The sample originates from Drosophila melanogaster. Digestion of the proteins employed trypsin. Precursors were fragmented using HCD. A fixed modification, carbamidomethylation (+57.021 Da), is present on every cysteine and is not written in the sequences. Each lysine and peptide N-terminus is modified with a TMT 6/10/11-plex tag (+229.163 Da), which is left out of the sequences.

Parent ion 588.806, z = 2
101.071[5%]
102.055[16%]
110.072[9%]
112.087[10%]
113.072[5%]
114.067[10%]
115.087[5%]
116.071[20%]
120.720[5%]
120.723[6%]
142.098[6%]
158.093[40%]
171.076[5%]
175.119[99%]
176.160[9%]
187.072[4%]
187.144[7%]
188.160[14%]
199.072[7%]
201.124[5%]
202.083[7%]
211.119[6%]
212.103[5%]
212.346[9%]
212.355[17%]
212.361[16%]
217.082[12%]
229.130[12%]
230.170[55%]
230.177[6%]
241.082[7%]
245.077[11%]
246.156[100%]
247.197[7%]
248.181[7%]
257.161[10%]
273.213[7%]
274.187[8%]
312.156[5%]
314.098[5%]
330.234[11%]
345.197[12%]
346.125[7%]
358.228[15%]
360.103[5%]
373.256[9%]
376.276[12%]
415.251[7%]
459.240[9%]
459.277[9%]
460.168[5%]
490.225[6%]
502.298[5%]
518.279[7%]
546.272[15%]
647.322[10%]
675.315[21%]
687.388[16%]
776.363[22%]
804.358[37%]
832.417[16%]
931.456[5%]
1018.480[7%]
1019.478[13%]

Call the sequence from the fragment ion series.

For the precursor at m/z 588.806 in charge state 2+, the neutral mass is 1175.597 Da.

y series | from C-terminus | start H2O + H+ (19.018):
y1 175.119: +156.101 = R
y2 274.187: +99.068 = V
y3 373.256: +99.069 = V
y4 502.298: +129.042 = E
y(n) 832.417: +330.119 = a gap that this step does not resolve
Mass difference, last y ion to MH+: 344.19 = D with the terminal +229.16

The b-ion series, read from the N-terminus, with a start of 1.007 (one proton):
b1 345.197: +344.190 = D with the terminal +229.16
b2 459.240: +114.043 = N
b3 546.272: +87.032 = S
b4 675.315: +129.043 = E
b5 804.358: +129.043 = E
From the last b ion to the whole peptide (MH+, less water): 354.24 = a gap that this step does not resolve

The assignment is DNSEEVVR, and calculation gives its mass as 1175.599 Da.

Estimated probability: 99%
Identified fragments:
- Imm-E, 102.055
- Imm-R-NH3, 112.087
- y1-NH3, 158.093
- y1, 175.119
- tag ion, 230.170
- y2-NH3, 257.161
- y2, 274.187
- b1, 345.197
- int. SEE, 346.125
- y3, 373.256
- b2, 459.240
- int. NSEE, 460.168
- y4, 502.298
- a3, 518.279
- b3, 546.272
- a4, 647.322
- b4, 675.315
- a5, 776.363
- b5, 804.358
- y7, 832.417